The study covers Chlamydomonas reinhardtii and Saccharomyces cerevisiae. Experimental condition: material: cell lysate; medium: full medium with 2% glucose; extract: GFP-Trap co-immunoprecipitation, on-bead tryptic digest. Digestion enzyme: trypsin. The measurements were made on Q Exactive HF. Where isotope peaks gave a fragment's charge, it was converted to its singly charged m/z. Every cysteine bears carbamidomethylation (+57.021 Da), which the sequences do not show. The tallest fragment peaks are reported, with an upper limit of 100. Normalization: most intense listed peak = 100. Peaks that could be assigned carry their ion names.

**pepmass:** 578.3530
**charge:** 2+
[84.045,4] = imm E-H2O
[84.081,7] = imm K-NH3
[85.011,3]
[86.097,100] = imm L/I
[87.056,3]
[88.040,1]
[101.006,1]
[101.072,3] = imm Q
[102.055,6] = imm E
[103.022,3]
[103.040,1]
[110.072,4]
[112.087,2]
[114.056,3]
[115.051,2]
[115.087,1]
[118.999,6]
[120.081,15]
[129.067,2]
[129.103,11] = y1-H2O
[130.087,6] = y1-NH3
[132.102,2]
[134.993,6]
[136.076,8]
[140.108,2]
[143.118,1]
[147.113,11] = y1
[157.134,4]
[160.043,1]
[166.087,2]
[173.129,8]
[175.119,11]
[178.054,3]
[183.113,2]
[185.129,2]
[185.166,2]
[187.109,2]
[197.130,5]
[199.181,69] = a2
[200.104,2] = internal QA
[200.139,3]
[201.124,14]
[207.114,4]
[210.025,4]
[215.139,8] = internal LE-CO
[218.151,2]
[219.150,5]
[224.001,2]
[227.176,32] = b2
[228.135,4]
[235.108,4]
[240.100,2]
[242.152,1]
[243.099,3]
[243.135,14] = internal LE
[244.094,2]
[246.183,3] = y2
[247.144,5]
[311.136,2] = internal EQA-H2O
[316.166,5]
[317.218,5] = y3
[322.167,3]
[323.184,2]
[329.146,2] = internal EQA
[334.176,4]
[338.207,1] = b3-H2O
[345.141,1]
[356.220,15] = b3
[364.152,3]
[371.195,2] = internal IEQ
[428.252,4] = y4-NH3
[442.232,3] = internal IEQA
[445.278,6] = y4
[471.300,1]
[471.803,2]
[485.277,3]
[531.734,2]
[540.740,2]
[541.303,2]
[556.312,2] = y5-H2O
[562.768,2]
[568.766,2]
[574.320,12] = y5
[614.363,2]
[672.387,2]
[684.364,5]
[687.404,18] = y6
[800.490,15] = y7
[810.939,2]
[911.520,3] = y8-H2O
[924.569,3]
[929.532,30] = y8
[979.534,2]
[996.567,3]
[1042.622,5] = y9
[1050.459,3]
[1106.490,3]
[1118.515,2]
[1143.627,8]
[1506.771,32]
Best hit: ILEIIEQAVK
Match probability: 99%
Mods: none
Calculated mass: 1154.6911 Da
Backbone bonds with an ion: 9 of 9
Taxon: Saccharomyces cerevisiae
Measured neutral mass: 1154.691 Da